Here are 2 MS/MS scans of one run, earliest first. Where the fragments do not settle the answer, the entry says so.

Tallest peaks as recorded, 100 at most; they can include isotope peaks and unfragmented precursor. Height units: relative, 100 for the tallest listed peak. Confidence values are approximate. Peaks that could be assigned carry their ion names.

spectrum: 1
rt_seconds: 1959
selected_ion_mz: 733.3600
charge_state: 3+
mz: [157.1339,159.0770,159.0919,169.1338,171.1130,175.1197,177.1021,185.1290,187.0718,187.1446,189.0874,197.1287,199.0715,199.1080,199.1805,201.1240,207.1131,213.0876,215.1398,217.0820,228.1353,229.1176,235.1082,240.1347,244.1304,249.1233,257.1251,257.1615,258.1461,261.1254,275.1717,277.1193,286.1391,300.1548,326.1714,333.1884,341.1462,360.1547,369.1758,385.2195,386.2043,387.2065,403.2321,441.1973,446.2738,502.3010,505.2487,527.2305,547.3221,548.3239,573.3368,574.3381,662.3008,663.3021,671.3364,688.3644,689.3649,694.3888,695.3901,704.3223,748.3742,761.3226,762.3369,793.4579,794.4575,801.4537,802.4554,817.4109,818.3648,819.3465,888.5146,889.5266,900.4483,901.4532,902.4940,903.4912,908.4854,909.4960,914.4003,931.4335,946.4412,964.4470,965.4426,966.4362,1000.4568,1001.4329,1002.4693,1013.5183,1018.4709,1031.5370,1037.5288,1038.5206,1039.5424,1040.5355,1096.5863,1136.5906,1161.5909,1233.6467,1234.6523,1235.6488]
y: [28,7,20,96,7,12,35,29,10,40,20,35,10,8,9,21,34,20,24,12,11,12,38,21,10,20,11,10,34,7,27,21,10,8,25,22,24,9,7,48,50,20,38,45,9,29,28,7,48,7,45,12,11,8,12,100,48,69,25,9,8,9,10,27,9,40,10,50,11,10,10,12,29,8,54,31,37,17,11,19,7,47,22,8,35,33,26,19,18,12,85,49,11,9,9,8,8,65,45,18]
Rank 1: no reliable match
Measured neutral mass: 2197.058 Da

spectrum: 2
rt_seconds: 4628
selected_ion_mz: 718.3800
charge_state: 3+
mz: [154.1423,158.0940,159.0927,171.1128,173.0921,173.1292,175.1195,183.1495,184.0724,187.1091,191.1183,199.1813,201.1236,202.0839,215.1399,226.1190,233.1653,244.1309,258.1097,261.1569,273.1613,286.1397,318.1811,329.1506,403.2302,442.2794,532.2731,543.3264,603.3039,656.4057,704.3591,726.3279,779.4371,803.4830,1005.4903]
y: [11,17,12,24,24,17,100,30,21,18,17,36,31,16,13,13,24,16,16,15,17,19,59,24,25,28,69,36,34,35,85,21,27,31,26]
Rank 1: no reliable match
Measured neutral mass: 2152.118 Da

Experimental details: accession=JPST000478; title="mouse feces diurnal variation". Sample details: organism: Mus musculus; material: feces. Peptides were produced with trypsin as the protease. Mass spectrometer used: Q Exactive.